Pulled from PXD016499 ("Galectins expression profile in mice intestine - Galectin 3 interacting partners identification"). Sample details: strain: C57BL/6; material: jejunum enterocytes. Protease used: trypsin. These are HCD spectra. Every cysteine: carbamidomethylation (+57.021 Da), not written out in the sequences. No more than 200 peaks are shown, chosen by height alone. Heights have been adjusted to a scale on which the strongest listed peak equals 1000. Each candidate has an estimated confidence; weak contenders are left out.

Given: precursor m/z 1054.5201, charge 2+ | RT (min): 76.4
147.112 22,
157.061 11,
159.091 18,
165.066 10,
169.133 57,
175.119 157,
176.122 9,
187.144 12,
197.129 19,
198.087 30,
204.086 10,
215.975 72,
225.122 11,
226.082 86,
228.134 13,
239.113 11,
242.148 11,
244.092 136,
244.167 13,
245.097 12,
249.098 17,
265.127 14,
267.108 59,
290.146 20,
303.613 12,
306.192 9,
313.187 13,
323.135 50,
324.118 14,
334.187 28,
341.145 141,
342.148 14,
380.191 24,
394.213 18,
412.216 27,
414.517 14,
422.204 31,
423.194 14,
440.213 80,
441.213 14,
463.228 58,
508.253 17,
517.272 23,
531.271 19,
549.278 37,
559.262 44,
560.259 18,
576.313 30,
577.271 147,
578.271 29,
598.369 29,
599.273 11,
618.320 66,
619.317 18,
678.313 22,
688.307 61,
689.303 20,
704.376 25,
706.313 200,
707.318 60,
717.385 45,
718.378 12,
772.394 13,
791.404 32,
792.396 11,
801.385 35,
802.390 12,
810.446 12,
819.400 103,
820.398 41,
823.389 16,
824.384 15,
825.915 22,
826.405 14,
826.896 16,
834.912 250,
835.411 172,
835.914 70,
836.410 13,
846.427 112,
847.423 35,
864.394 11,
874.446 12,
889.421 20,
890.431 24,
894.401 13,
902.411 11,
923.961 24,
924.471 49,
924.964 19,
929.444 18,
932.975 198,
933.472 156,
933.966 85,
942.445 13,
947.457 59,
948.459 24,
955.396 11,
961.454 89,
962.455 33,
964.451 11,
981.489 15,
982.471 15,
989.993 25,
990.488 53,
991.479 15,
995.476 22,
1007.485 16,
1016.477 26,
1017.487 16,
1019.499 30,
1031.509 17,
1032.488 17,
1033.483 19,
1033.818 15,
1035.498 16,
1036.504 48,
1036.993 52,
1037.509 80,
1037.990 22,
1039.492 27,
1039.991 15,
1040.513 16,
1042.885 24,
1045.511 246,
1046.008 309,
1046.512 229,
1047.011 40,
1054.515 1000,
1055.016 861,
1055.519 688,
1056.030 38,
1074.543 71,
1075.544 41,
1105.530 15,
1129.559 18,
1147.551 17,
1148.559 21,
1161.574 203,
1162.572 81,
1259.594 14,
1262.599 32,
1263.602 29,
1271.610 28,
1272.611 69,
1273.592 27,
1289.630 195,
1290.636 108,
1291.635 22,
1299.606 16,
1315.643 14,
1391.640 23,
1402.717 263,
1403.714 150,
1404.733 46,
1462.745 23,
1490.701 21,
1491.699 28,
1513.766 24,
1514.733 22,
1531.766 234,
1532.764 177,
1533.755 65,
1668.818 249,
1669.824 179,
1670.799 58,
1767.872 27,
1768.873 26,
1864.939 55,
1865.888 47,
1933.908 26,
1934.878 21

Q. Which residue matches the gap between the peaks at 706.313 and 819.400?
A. The gap amounts to 113.087; the matching residue is leucine or isoleucine (L/I) at residue mass 113.084.

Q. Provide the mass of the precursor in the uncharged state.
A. It is 2107.026 Da, since (m/z − 1.00728) × 2 gives that value.

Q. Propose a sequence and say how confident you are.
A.
#1 (ac)-SNPVHEIQSLDEVTNLDR (strong, 90%)

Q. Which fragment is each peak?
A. int. PV-CO at 169.133, y1 at 175.119, y1 iso1 at 176.122, int. PV at 197.129, b2-H2O at 226.082, int. NL at 228.134, int. HE-CO at 239.113, int. IQ at 242.148, b2 at 244.092, b2 iso1 at 245.097, int. HE-H2O at 249.098, int. HE at 267.108, y2 at 290.146, b3-H2O at 323.135, b3-NH3 at 324.118, int. PVH at 334.187, b3 at 341.145, b3 iso1 at 342.148, int. HEI at 380.191, a4 at 412.216, b4-H2O at 422.204, b4 at 440.213, b4 iso1 at 441.213, int. PVHE at 463.228, int. HEIQ at 508.253, y4 at 517.272, a5 at 549.278, b5-H2O at 559.262, int. PVHEI at 576.313, b5 at 577.271, b5 iso1 at 578.271, y5 at 618.320, b6-H2O at 688.307, int. PVHEIQ at 704.376, b6 at 706.313, b6 iso1 at 707.318, y6 at 717.385, a7 at 791.404, b7-H2O at 801.385, b7-H2O iso1 at 802.390, b7 at 819.400, b7 iso1 at 820.398, y14-NH3(2+) at 826.405, y14(2+) at 834.912, y14(2+) iso1 at 835.411, y14(2+) iso2 at 835.914, y14(2+) iso3 at 836.410, y7 at 846.427, y7 iso1 at 847.423, y16-H2O(2+) at 923.961, b8-H2O at 929.444, y16(2+) at 932.975, y16(2+) iso1 at 933.472, y16(2+) iso2 at 933.966, b8 at 947.457, b8 iso1 at 948.459, y8 at 961.454, y8 iso1 at 962.455, y17-NH3(2+) at 981.489, y17(2+) at 989.993, y17(2+) iso1 at 990.488, b9-H2O at 1016.477, b9-H2O iso1 at 1017.487, p-H2O(2+) at 1045.511, p-H2O(2+) iso1 at 1046.008, p-H2O(2+) iso2 at 1046.512, p-H2O(2+) iso3 at 1047.011, p(2+) at 1054.515, p(2+) iso1 at 1055.016, p(2+) iso2 at 1055.519, y9 at 1074.543, y9 iso1 at 1075.544, b10-H2O at 1129.559, y10 at 1161.574, y10 iso1 at 1162.572, b11 at 1262.599, b11 iso1 at 1263.602, y11-H2O at 1271.610, y11-NH3 at 1272.611, y11 at 1289.630, y11 iso1 at 1290.636, y11 iso2 at 1291.635, b12 at 1391.640, y12 at 1402.717, y12 iso1 at 1403.714, b13 at 1490.701, b13 iso1 at 1491.699, y13-NH3 at 1514.733, y13 at 1531.766, y13 iso1 at 1532.764, y13 iso2 at 1533.755, y14 at 1668.818, y14 iso1 at 1669.824, y15 at 1767.872, y15 iso1 at 1768.873, y16 at 1864.939, b17 at 1933.908